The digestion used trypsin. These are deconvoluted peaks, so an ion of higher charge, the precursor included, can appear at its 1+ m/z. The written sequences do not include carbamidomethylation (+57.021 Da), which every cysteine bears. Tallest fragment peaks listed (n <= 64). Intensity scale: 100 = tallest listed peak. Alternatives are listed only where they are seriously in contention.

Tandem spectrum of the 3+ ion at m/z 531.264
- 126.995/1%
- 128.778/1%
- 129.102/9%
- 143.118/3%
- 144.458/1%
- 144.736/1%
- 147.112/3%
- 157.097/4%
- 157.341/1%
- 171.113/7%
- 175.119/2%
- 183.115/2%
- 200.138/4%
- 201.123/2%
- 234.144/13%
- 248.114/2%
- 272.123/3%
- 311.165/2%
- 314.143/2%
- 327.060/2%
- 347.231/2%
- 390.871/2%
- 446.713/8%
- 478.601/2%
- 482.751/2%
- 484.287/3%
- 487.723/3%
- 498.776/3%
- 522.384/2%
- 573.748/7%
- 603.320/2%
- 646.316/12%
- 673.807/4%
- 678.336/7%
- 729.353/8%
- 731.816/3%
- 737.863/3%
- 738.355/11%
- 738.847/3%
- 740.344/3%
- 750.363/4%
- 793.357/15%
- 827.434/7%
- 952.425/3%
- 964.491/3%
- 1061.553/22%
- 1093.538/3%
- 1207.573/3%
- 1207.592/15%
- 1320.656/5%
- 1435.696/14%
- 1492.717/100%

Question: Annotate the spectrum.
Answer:
147.112 → y1
234.144 → y2
347.231 → y3
484.287 → y4
827.434 → y7
964.491 → y8
482.751 → y8²⁺
1093.538 → y9
1207.573 → y10
1320.656 → y11
1435.696 → y12
1492.717 → y13
157.097 → b2
272.123 → b3
737.863 → y13-H2O²⁺
738.355 → y13-NH3²⁺
129.102 → a2
201.123 → IS internal

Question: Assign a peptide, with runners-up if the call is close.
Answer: VGDINEHNQTHISK (prob. 99%)

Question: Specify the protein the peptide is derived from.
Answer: Zinc finger protein Xfin-like (LOC113492953, A0A7E5VE32, Trichoplusia ni), residues 586 to 599.

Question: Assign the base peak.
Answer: Peak at m/z 1492.717, assigned y13: the last 13 residues (GDINEHNQTHISK), charge 1+.

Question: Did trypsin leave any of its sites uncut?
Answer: No, none.

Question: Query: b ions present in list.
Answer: b2 and b3.